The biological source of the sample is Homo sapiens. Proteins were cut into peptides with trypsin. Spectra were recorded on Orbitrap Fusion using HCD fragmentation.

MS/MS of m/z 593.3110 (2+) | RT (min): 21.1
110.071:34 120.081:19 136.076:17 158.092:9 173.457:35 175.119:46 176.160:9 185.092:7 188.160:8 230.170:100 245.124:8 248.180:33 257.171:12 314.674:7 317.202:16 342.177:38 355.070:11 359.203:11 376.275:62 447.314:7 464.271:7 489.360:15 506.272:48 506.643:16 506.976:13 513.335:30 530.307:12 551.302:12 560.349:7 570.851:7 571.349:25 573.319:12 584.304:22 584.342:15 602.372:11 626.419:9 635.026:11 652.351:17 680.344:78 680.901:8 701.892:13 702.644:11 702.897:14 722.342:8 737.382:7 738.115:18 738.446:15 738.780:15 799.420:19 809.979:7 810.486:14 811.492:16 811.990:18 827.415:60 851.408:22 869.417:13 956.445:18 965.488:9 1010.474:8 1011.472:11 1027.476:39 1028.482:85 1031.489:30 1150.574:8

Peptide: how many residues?
Length: 8 residues.

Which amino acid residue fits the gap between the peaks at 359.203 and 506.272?
The interval measures 147.069 and matches phenylalanine (F), residue mass 147.068.

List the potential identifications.
#1 (+229.16)-SFSEFPSR (confidence 0.99)

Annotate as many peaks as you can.
120.081,imm. F
158.092,y1-NH3
175.119,y1
230.170,whole tag
245.124,y2-NH3
317.202,b1
342.177,y3-NH3
359.203,y3
464.271,b2
506.272,y4
551.302,b3
584.304,parent-H2O++
652.351,a4
680.344,b4
722.342,y6
799.420,a5
827.415,b5
851.408,y7-H2O
869.417,y7